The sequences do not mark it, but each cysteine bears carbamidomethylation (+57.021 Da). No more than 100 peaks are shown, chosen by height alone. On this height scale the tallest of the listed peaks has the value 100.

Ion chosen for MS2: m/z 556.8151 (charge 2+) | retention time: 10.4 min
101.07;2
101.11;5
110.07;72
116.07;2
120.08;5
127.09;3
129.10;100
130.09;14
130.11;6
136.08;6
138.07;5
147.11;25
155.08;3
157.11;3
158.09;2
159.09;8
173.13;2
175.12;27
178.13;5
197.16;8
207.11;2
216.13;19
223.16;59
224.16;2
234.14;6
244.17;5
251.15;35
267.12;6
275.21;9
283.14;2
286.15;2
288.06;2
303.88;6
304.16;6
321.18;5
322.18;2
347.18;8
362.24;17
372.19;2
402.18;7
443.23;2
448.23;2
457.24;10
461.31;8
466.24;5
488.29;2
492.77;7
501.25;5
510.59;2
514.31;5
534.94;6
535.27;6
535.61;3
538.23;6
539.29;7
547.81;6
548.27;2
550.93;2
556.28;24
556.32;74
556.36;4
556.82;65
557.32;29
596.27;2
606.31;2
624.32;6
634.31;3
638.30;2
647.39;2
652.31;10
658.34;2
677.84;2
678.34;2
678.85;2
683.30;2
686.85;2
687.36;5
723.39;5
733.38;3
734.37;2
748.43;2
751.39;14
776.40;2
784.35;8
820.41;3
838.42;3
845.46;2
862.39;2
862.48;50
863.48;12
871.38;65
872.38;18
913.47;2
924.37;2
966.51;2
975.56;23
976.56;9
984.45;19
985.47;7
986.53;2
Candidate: HINTWVSKK
How sure: very high
Mods: none
Chemical formula: C51H81N15O13
Theoretical neutral mass: 1111.6138 Da
Matched intensity: 57%
Cleavages seen: 8 of 8
Species: Homo sapiens
Observed mass: 1111.616 Da
Order taken from the database: none
Fragment ions: Imm-K (101.11) | Imm-H (110.07) | y1-H2O (129.10) | y1-NH3 (130.09) | y1-H2O iso1 (130.11) | y1 (147.11) | Imm-W (159.09) | int(SK) (216.13) | a2 (223.16) | a2 iso1 (224.16) | b2 (251.15) | y2 (275.21) | b3-H2O (347.18) | y3 (362.24) | int(NTW) (402.18) | b4-H2O (448.23) | y4 (461.31) | b4 (466.24) | y8^2 (488.29) | int(NTWV) (501.25) | precursor-H2O^2 (547.81) | precursor^2 (556.82) | a5 (624.32) | b5-H2O (634.31) | y5 (647.39) | b5 (652.31) | a6 (723.39) | b6-H2O (733.38) | y6 (748.43) | b6 (751.39) | b7-H2O (820.41) | b7 (838.42) | y7 (862.48) | y7 iso1 (863.48) | b8 (966.51) | y8 (975.56) | y8 iso1 (976.56)

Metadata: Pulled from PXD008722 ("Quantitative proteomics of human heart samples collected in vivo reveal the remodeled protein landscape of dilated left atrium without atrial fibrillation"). Organism(s): Homo sapiens. Conditions of this sample: material: right atrium biopsy; clinical group: mitral valve regurgitation; fraction: 1. The proteins were cleaved with trypsin. Note that the data were acquired on Q Exactive with HCD fragmentation.